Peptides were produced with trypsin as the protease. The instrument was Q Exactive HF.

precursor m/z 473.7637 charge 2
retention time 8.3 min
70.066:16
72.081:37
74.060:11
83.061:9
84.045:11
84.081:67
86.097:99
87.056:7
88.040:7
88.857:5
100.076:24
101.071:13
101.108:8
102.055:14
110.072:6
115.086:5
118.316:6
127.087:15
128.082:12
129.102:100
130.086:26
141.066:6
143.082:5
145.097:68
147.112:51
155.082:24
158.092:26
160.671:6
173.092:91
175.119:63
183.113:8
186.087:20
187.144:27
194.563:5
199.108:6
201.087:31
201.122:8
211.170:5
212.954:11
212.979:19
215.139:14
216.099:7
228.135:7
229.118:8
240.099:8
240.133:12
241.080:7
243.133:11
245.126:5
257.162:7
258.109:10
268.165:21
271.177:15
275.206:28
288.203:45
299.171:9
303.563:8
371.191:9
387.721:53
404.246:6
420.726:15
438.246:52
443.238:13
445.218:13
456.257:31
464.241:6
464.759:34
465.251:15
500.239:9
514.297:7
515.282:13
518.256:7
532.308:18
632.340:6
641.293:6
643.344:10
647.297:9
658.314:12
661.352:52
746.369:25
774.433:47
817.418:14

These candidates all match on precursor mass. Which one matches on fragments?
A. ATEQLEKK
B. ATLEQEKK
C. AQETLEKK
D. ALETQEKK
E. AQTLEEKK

Best fit: B
b and y ion matches: 7 for A, 9 for B, 4 for C, 5 for D and 4 for E.

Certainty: 0.99
Fragment assignments: {"147.112": "y1 +K", "275.206": "y2 +K", "404.246": "y3 +E", "532.308": "y4 +Q", "661.352": "y5 +E", "774.433": "y6 +L", "387.721": "y6++", "438.246": "y7++ +T", "173.092": "b2 +AT", "129.102": "y1-H2O", "130.086": "y1-NH3", "514.297": "y4-H2O", "515.282": "y4-NH3", "643.344": "y5-H2O", "155.082": "b2-H2O", "268.165": "b3-H2O", "145.097": "a2", "464.759": "p-H2O++", "465.251": "p-NH3++", "187.144": "internal TL-CO", "215.139": "internal TL", "240.099": "internal EQ-H2O", "243.133": "internal LE", "258.109": "internal EQ", "371.191": "internal LEQ", "74.060": "imm T", "84.045": "imm E-H2O", "84.081": "imm K-NH3", "86.097": "imm L/I", "101.071": "imm Q", "101.108": "imm K", "102.055": "imm E"}